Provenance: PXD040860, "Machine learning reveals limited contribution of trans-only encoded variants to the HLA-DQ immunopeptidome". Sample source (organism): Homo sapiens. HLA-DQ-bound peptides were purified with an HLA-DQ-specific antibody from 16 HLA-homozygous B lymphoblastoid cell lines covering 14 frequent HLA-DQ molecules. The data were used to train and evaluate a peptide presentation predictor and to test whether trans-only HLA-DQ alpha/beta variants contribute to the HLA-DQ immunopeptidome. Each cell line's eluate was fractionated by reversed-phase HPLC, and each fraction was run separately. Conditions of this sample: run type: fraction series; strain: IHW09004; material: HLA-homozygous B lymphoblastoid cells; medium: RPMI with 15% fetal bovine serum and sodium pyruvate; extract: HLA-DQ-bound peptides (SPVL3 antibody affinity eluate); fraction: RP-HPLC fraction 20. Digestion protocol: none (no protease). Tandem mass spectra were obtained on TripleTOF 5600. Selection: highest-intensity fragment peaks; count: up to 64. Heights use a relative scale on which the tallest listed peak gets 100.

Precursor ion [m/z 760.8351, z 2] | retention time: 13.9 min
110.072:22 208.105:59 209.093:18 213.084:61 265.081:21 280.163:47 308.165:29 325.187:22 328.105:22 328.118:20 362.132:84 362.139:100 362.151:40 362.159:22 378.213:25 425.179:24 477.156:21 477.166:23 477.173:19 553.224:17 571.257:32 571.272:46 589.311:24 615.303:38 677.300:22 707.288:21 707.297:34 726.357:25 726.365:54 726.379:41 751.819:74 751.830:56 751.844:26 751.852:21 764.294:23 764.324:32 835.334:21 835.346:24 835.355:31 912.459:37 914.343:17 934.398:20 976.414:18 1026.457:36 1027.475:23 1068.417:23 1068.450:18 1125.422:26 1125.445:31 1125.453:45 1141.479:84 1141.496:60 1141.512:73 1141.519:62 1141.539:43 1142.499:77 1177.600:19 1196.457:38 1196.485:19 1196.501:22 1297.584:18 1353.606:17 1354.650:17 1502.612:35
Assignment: QPVAGPGHWNDPDM 0.99
Modified residues: none
Molecular formula: C66H93N19O21S
Theoretical neutral mass: 1519.6514 Da
Precursor error: +2.8 ppm
Share of listed intensity explained: 38%
Backbone bonds with an ion: 7 of 13
From protein: Alpha-N-acetylgalactosaminidase (NAGA, P17050)
Protein positions: 240-253
Order taken from the database: Q1-V3, P6-G7, H8-N10, D13-M14
Ion assignments:
110.072 22 imm H
208.105 59 b2-H2O
209.093 18 b2-NH3
213.084 61 unknown
265.081 21 y2
280.163 47 unknown
308.165 29 b3-NH3
325.187 22 b3
328.105 22 unknown
328.118 20 unknown
362.132 84 unknown
362.139 100 y3
362.151 40 unknown
362.159 22 unknown
378.213 25 b4-H2O
425.179 24 unknown
477.156 21 unknown
477.166 23 y4
477.173 19 y8-H2O(2+)
553.224 17 unknown
571.257 32 b11-H2O(2+)
571.272 46 unknown
589.311 24 b7-H2O
615.303 38 unknown
677.300 22 b13-H2O(2+)
707.288 21 int PGHWND
707.297 34 unknown
726.357 25 unknown
726.365 54 b8-H2O
726.379 41 unknown
751.819 74 unknown
751.830 56 prec-H2O(2+)
751.844 26 unknown
751.852 21 unknown
764.294 23 unknown
764.324 32 unknown
835.334 21 unknown
835.346 24 unknown
835.355 31 unknown
912.459 37 b9-H2O
914.343 17 y7
934.398 20 unknown
976.414 18 unknown
1026.457 36 unknown
1027.475 23 b10-NH3
1068.417 23 y9
1068.450 18 unknown
1125.422 26 unknown
1125.445 31 y10
1125.453 45 unknown
1141.479 84 unknown
1141.496 60 unknown
1141.512 73 unknown
1141.519 62 b11-H2O
1141.539 43 unknown
1142.499 77 b11-NH3
1177.600 19 unknown
1196.457 38 unknown
1196.485 19 y11
1196.501 22 unknown
1297.584 18 unknown
1353.606 17 b13-H2O
1354.650 17 unknown
1502.612 35 unknown